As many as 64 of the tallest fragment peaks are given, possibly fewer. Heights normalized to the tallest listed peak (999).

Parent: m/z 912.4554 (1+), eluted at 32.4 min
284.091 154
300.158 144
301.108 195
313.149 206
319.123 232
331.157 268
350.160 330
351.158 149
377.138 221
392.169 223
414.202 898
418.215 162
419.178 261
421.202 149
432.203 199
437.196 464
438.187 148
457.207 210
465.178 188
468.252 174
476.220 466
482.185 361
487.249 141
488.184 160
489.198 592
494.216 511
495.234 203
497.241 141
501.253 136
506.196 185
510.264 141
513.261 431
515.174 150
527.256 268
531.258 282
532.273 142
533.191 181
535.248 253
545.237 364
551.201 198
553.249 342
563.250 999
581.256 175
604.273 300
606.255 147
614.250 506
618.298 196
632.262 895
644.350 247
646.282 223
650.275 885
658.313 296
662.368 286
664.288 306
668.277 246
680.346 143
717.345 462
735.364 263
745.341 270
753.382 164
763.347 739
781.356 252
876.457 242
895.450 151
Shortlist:
1. SYVSGSSLL | almost certain
Modifications: none
Matched intensity: 34%
Backbone bonds with an ion: 7 of 8
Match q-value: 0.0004
Protein match: Integrator complex subunit 9 (INTS9, Q9NV88)
Precursor neutral mass: 911.448 Da
Stretches of unproven order: S1-Y2
Fragment matches: y7 662.368 | b3 350.160 | b4 437.196 | b5 494.216 | b6 581.256 | b7 668.277 | b8 781.356 | y7-H2O 644.350 | b4-H2O 419.178 | b6-H2O 563.250 | b7-H2O 650.275 | b8-H2O 763.347 | a6 553.249 | internal SGSS 319.123 | internal VSGS 331.157 | b3 iso1 351.158

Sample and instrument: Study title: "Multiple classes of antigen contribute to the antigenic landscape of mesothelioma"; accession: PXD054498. Species sampled: Homo sapiens. Conditions of this sample: material: pleural effusion cells; clinical group: epithelioid malignant pleural mesothelioma; extract: HLA class I peptides (W6/32 immunoprecipitation). The samples were not digested with a protease. Instrument used: Bruker Daltonics timsTOF series.